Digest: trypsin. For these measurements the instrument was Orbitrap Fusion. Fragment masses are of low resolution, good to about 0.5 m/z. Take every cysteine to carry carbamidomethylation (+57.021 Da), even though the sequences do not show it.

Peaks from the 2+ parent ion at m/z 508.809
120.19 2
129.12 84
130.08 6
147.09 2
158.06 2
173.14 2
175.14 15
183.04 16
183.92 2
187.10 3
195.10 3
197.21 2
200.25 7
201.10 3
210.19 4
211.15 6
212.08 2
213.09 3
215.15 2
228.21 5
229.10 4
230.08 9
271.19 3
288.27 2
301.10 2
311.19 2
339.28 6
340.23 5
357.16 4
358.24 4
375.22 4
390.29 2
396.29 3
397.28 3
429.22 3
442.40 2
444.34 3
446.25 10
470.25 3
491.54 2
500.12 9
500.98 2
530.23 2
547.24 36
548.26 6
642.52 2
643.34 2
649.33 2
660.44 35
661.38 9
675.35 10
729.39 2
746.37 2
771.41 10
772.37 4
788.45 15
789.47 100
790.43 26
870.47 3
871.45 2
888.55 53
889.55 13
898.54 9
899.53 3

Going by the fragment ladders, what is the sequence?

For the precursor at m/z 508.809 in charge state 2+, the neutral mass is 1015.603 Da.

y ions in order from the C-terminus, measured from water plus a proton (19.018):
y1 175.14: +156.12 = R
y2 288.27: +113.13 = L/I
y3 375.22: +86.95 = S
y4 446.25: +71.03 = A
y5 547.24: +100.99 = T
y6 660.44: +113.20 = L/I
y7 789.47: +129.03 = E
y8 888.55: +99.08 = V
MH+ exceeds the last y ion by 128.06, corresponding to K/Q

b ladder, starting at 1.007 for a proton, read from the N-terminus:
b2 228.21: +227.20 = a gap, perhaps A + R, or K/Q + V, or L/I + N
b4 470.25: +242.04 = a gap, perhaps E + L/I, or K/Q + N
b? 729.39: +259.14 = a gap, perhaps C(+57.02) + V, or K/Q + M
Whole peptide (MH+, less water) minus the last b ion: 269.21 = a gap, perhaps L/I + R

Matched peptide: KVELTASLR. Calculated mass: 1015.603 Da. The masses do not tell L from I or K from Q, so that choice is not read from the ladders.

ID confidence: secure, 99%
Identified fragments: y1-NH3 158.06, y1 175.14, a2 200.25, b2-H2O 210.19, b2-NH3 211.15, b2 228.21, y2-NH3 271.19, y2 288.27, b3-H2O 339.28, y3 375.22, y4-NH3 429.22, y4 446.25, b4 470.25, parent-H2O^2+ 500.12, y5 547.24, y5 13C 548.26, y6 660.44, y6 13C 661.38, b7 729.39, y7-H2O 771.41, y7 789.47, y7 13C 790.43, y8-H2O 870.47, y8 888.55, y8 13C 889.55